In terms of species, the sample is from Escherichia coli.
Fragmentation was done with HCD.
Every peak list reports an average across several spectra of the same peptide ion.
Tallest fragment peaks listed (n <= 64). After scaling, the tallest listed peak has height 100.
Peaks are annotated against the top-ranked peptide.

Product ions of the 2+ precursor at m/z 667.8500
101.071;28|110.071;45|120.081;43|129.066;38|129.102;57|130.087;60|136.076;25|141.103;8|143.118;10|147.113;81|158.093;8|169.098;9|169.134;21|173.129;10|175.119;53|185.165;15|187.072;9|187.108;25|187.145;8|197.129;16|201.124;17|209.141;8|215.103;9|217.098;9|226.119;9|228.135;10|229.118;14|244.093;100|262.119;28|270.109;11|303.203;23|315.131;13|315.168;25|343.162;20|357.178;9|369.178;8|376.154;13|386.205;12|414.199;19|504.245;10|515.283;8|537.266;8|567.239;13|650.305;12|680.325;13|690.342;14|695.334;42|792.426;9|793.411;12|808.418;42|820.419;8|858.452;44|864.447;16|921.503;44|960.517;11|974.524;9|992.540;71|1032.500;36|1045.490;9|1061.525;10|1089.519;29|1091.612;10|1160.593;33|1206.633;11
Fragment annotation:
y1 +K: 147.113
y3 +GV: 303.203
y5 +PD[+21.9819]: 537.266
y7 +GT: 695.334
y8 +I: 808.418
y9 +L: 921.503
y10 +A: 992.540
y11 +V: 1091.612
y12 +D: 1206.633
b2 +GA: 129.066
b3 +D: 244.093
b4 +V: 343.162
b5 +A: 414.199
b11: 1032.500
b12 +G: 1089.519
y1-H2O: 129.102
y1-NH3: 130.087
y10-H2O: 974.524
a2: 101.071
a4: 315.168
a5: 386.205
a12: 1061.525
int(AD): 187.072
int(DV-CO): 187.108
int(DV): 215.103
int(ADVA): 357.178
Likeliest peptide: GADVALIGTPDGVK with a sodium ion in place of a proton (+21.982 Da) (unlocalised), probability 99%
Taxon: Escherichia coli